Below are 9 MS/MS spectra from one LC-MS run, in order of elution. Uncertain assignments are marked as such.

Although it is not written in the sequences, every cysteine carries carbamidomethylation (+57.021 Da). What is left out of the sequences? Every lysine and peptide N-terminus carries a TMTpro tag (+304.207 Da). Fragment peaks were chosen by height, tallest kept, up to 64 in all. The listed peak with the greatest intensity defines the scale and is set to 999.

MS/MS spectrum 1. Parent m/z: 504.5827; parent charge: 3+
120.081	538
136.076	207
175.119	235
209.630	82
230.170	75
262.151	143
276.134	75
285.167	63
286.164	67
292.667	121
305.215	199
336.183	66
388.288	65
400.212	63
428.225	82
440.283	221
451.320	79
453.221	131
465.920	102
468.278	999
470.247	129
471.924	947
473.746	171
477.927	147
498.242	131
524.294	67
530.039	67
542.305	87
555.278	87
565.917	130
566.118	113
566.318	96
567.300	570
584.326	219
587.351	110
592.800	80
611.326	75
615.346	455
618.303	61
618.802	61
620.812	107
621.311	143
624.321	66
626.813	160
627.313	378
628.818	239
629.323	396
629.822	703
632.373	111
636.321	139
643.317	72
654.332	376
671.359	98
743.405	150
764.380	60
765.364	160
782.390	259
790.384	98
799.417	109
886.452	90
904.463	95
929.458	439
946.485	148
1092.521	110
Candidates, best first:
#1 YFQSPS(ph)RSR	high
#2 YFQS(ph)PSRSR	very low
The site of the modification is ambiguous.
Mods: phosphorylation on S6; Explained intensity: 44%; Cleavages seen: 6 of 8; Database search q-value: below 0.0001; Observed mass: 1510.726 Da; Residues the ladder does not order: S4-S6
What each peak is, assuming the first:
y1 175.119
y2 262.151
y3^2 209.630
b1 468.278
b2 615.346
b3 743.405
y5-98 584.326
y5-98^2 292.667
y6-98 671.359
y6-98^2 336.183
y7-98 799.417
y7-98^2 400.212
y8-98 946.485
y8-98^2 473.746
a1 440.283
a2 587.351
p-98^3 471.924
int(FQ) 276.134
immonium F 120.081
immonium Y 136.076
cleaved tag 305.215

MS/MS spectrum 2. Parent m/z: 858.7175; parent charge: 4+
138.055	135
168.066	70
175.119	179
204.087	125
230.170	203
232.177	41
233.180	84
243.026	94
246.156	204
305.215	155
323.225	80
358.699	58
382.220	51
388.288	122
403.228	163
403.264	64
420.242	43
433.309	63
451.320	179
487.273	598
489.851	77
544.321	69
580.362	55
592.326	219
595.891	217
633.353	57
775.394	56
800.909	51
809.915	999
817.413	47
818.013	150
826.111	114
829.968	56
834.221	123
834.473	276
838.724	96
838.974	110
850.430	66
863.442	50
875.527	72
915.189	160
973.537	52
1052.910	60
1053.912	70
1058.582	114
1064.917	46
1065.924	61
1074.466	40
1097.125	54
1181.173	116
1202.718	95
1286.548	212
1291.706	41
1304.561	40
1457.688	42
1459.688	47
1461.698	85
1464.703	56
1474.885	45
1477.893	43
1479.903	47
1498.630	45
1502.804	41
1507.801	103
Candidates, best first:
#1 TADGRVS(ph)PAGGTLDDKPKEQLQR	high
Mods: phosphorylation on S7; Explained intensity: 33%; Cleavages seen: 9 of 22; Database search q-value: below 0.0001; Observed mass: 3430.841 Da; Residues the ladder does not order: T1-D3, G4-R5, V6-S7, P8-A9, G10-D14, P17-E19, Q20-Q22
What each peak is:
y1 175.119
y4 544.321
y7 1202.718
y8^2 818.013
y9^2 875.527
y14^2 1097.125
y16^2 1181.173
b3 592.326
b5^2 403.228
b7-98 973.537
b7-98^2 487.273
b13-18^2 775.394
b15-98^2 850.430
p-98^4 834.221
cleaved tag 305.215
p-98^4 13C 834.473

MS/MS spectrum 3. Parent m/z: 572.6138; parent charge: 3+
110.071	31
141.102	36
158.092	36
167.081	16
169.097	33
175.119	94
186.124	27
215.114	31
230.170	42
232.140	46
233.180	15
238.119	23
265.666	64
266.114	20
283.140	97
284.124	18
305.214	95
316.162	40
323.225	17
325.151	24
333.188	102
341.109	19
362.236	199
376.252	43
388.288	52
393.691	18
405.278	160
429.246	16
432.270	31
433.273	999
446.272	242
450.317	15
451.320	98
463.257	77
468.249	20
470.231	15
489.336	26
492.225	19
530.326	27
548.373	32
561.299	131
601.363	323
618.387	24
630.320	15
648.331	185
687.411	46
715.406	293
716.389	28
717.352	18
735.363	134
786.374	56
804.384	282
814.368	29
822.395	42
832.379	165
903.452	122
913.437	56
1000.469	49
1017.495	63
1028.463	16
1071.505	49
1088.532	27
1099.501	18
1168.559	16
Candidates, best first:
#1 GAPANVS(ph)SSDLTGR	high
#2 GAPANVSS(ph)SDLTGR	very low
The site of the modification is ambiguous.
Mods: phosphorylation on S7; Explained intensity: 75%; Cleavages seen: 12 of 13; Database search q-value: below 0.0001; Observed mass: 1714.820 Da; Residues the ladder does not order: V6-S7
What each peak is, assuming the first:
y1 175.119
y2 232.140
y3 333.188
y4 446.272
y5 561.299
y6 648.331
y7 735.363
b1 362.236
b2 433.273
b3 530.326
b4 601.363
b5 715.406
y1-17 158.092
y2-17 215.114
y3-17 316.162
y4-17 429.246
y6-18 630.320
y7-18 717.352
y8-98 804.384
y9-98 903.452
y10-98 1017.495
y11-98 1088.532
a2 405.278
a5 687.411
int(AP-28) 141.102
int(AP) 169.097
int(PAN) 283.140
cleaved tag 305.214

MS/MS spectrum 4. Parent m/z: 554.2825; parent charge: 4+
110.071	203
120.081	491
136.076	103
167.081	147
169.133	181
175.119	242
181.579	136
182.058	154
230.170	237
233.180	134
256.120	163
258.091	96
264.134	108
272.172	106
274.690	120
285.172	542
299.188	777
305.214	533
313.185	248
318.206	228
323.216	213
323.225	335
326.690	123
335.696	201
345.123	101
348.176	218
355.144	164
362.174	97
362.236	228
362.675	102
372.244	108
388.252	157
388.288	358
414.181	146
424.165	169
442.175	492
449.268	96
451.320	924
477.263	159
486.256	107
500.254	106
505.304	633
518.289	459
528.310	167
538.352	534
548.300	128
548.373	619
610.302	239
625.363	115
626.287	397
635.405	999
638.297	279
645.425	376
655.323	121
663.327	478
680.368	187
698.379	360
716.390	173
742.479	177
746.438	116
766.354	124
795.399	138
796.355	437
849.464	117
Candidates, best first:
#1 GSS(ph)PTPPCSPVQPSK	high
Mods: phosphorylation on S3; Explained intensity: 34%; Cleavages seen: 5 of 14; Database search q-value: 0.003; Observed mass: 2213.101 Da; Residues the ladder does not order: S3-Q12
What each peak is:
y1 451.320
y2 538.352
y3 635.405
y3^2 318.206
b1 362.236
b2 449.268
y4-17 746.438
b3-98 518.289
b5-98 716.390
b5-18 796.355
int(PCS) 345.123
int(PPC) 355.144
int(PPCS) 442.175
int(PPCSPV) 638.297
cleaved tag 305.214

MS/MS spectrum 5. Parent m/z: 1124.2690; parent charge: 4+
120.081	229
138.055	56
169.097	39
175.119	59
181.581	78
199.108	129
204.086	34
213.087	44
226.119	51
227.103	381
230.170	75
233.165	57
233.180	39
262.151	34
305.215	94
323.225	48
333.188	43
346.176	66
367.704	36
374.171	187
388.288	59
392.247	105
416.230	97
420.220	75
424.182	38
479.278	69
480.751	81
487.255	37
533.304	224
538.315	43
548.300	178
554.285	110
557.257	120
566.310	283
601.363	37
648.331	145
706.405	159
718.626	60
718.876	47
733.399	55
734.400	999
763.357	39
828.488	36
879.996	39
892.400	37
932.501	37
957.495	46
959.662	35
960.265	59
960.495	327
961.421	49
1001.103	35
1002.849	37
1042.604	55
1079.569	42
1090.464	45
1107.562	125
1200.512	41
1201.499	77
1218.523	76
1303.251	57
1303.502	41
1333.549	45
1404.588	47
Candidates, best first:
#1 SSSPAPEFLASSPPDNKSPDEATAADQES(ph)EDDLSASR	very high
Mods: phosphorylation on S29; Explained intensity: 72%; Cleavages seen: 14 of 36; Observed mass: 4493.047 Da; Residues the ladder does not order: P4-A5, P6-E7, L9-S29
What each peak is:
y1 175.119
y2 262.151
y3 333.188
y4 420.220
y5 533.304
y6 648.331
y7 763.357
y8 892.400
b1 392.247
b2 479.278
b3 566.310
b5 734.400
b7 960.495
b8 1107.562
y9-98 961.421
y10-98 1090.464
y11-98 1218.523
y12-98 1333.549
y13-98 1404.588
b3-18 548.300
a3 538.315
a5 706.405
a7 932.501
a8 1079.569
int(PA) 169.097
int(PE-28) 199.108
int(PD) 213.087
int(PE) 227.103
int(PEF) 374.171
int(PPDN) 424.182
int(PEFL) 487.255
immonium F 120.081
cleaved tag 305.215

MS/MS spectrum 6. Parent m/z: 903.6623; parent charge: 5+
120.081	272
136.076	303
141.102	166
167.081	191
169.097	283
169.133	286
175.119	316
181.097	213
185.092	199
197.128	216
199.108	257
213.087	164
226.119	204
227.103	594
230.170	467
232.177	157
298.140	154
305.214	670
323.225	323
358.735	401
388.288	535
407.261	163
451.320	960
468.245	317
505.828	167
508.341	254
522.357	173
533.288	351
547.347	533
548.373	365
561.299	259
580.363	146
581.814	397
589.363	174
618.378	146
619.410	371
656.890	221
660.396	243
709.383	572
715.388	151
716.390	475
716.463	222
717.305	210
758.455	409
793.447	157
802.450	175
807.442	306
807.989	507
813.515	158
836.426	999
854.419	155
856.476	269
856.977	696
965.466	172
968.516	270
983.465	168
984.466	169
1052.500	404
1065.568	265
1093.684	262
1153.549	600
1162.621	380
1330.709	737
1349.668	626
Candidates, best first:
#1 SSVKT(ph)PEPVVPTAPELQPSTSTDQPVTSEPTYQATR	moderate
Observed mass: 4513.275 Da
What each peak is:
y1 175.119
y7 836.426
y8 965.466
y9 1052.500
y10 1153.549
y12 1349.668
b4^2 505.828
b7^2 709.383
b9^2 807.442
b10^2 856.977
b5-98 1093.684
b5-98^2 547.347
b7-98^2 660.396
b9-98^2 758.455
b10-98^2 807.989
int(APE) 298.140
int(PELQ) 468.245
int(SVK) 619.410
immonium Y 136.076
cleaved tag 305.214

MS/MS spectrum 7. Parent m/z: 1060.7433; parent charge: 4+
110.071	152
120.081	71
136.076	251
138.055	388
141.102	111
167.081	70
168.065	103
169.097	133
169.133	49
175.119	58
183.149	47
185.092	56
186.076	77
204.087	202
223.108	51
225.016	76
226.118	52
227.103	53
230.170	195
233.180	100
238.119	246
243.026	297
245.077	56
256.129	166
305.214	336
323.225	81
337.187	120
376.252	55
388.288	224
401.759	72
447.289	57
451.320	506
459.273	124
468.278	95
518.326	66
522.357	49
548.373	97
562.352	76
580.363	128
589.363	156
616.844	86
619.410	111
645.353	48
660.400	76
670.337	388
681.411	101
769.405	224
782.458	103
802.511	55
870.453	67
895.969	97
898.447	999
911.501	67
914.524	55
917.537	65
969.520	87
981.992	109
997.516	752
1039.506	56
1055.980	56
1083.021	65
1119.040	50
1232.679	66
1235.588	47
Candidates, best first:
#1 YSDVEVPASVTGYSFASDGDSGTCSPLRHS(ph)FQK	very low
#2 YSDVEVPASVTGYSFASDGDSGTCS(ph)PLRHSFQK	very low
#3 YSDVEVPASVTGYSFASDGDS(ph)GTCSPLRHSFQK	very low
#4 YSDVEVPASVTGYSFASDGDSGT(ph)CSPLRHSFQK	very low
The site of the modification is ambiguous.
Observed mass: 4238.944 Da
What each peak is, assuming the first:
y1 451.320
b1 468.278
b3 670.337
b4 769.405
b5 898.447
b6 997.516
y2-17 562.352
y13-98^2 895.969
y15-98^2 981.992
y16-98^2 1039.506
y17-98^2 1083.021
y20-98^2 1235.588
a5 870.453
a6 969.520
int(PA-28) 141.102
int(SP-18) 167.081
int(PA) 169.097
int(SP) 185.092
int(PAS-18) 238.119
int(PAS) 256.129
immonium H 110.071
immonium F 120.081
immonium Y 136.076
cleaved tag 305.214

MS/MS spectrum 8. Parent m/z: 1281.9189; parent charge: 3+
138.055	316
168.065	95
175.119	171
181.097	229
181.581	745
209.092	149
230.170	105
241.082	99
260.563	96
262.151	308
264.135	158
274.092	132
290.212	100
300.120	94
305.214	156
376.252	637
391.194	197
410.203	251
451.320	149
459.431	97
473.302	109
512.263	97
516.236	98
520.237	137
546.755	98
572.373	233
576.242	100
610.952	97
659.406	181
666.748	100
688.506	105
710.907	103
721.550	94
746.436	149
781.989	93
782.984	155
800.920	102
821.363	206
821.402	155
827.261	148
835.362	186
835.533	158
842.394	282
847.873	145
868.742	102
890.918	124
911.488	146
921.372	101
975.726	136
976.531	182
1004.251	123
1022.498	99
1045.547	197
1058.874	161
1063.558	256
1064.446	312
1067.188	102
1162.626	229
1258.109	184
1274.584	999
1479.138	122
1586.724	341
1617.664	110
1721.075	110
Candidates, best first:
#1 APVSSTESVIQSNT(ph)PT(ph)PPPSQPLNETAEEESR	low
#2 APVSSTESVIQS(ph)NTPT(ph)PPPSQPLNETAEEESR	very low
#3 APVSSTESVIQS(ph)NT(ph)PTPPPSQPLNETAEEESR	very low
The site of the modification is ambiguous.
Observed mass: 3842.735 Da
What each peak is, assuming the first:
y1 175.119
y2 262.151
y3 391.194
y4 520.237
y7 821.363
y9 1064.446
y11 1274.584
y14 1586.724
y15^2 842.394
y16^2 890.918
b1 376.252
b2 473.302
b3 572.373
b4 659.406
b5 746.436
b7 976.531
b8 1063.558
b9 1162.626
b8-18 1045.547
int(PPSQ) 410.203
cleaved tag 305.214

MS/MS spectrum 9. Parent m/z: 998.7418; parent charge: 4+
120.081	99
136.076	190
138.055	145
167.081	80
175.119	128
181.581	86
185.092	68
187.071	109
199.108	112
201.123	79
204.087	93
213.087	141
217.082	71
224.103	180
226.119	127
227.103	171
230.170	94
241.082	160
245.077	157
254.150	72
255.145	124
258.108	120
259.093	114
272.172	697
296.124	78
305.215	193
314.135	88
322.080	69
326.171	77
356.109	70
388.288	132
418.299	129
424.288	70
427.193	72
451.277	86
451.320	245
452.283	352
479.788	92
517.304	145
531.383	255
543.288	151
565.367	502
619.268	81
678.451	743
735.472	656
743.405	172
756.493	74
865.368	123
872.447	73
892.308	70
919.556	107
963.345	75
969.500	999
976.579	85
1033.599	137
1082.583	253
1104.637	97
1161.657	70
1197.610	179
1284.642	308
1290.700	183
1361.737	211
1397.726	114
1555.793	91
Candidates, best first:
#1 FLLGPSGGAGEAPGS(ph)PDTEQALSALSDLPESLAAEPR	high
#2 FLLGPSGGAGEAPGSPDT(ph)EQALSALSDLPESLAAEPR	very low
The site of the modification is ambiguous.
Mods: phosphorylation on S15; Explained intensity: 74%; Cleavages seen: 22 of 36; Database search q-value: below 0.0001; Observed mass: 3990.938 Da; Residues the ladder does not order: P5-S6, P13-L22, S23-A24, S31-L32, A33-E35
What each peak is, assuming the first:
y1 175.119
y2 272.172
y5 543.288
y7 743.405
y8 872.447
y9 969.500
y10 1082.583
y11 1197.610
y12 1284.642
y13 1397.726
y15 1555.793
b1 452.283
b2 565.367
b3 678.451
b4 735.472
b6 919.556
b7 976.579
b8 1033.599
b9 1104.637
b10 1161.657
b11 1290.700
b12 1361.737
y2-17 255.145
a1 424.288
int(PS-18) 167.081
int(PS) 185.092
int(GE) 187.071
int(PE-28) 199.108
int(LS) 201.123
int(PD) 213.087
int(DT) 217.082
int(APG) 226.119
int(PE) 227.103
int(EQ) 258.108
int(PDT-18) 296.124
int(PDT) 314.135
int(PGS(ph)) 322.080
int(DLP) 326.171
int(PSGGAG) 427.193
immonium F 120.081
cleaved tag 305.215

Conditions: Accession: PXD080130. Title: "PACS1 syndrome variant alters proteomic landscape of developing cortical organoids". Species sampled: Homo sapiens. Recorded for this sample: material: cortical organoids. The protease used was trypsin. Fragment spectra were generated by HCD and measured on Orbitrap Fusion Lumos.